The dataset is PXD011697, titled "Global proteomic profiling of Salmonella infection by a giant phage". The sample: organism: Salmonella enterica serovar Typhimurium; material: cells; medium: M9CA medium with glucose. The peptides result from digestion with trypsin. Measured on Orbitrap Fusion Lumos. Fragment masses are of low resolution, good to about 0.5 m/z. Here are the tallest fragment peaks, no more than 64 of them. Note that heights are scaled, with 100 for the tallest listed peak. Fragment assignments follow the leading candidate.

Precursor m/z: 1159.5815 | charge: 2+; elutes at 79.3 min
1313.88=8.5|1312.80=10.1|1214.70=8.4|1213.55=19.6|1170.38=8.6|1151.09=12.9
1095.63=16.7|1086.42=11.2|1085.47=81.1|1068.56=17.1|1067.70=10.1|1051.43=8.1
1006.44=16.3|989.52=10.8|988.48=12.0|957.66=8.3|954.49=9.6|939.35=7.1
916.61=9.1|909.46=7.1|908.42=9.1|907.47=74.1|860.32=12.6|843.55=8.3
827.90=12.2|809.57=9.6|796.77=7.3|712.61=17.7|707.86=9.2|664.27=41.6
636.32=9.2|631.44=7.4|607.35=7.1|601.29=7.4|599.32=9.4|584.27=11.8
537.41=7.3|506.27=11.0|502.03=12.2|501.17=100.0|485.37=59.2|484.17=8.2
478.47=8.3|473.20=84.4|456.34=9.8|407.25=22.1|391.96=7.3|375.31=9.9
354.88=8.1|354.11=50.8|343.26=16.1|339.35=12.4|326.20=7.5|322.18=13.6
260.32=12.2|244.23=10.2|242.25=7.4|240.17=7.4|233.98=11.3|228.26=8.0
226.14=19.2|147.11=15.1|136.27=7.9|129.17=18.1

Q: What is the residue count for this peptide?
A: 19 residues long.

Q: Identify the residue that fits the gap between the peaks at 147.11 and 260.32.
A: The two peaks differ by 113.21; this matches leucine or isoleucine (L/I), residue mass 113.08.

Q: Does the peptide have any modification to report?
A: Yes. Modification entry: cyclisation to pyroglutamate on the N-terminus.

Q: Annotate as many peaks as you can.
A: 129.17 is y1-18 | 136.27 is imm(Y) | 147.11 is y1 | 240.17 is b2 | 242.25 is y2-18 | 260.32 is y2 | 326.20 is a3 | 354.11 is b3 | 473.20 is a4 | 484.17 is b4-17 | 485.37 is y4 | 501.17 is b4 | 502.03 is b4 M+1 | 599.32 is y5 | 607.35 is y10^2+ | 636.32 is a5 | 664.27 is b5 | 827.90 is y14^2+ | 860.32 is y7 | 907.47 is b7 | 908.42 is b7 M+1 | 988.48 is y8 or b8-18 | 1006.44 is b8 | 1068.56 is y9-17 | 1085.47 is y9 | 1086.42 is y9 M+1 | 1213.55 is y10 | 1214.70 is y10 M+1 | 1312.80 is y11 | 1313.88 is y11 M+1

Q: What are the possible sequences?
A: [Gln->pyro-Glu]-QQNFYNEVVKPQFNNPQIK
Confidence in the match: 0.99

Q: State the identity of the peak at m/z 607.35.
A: For m/z 607.35, the assignment is y10^2+: the last 10 residues (KPQFNNPQIK), charge 2+.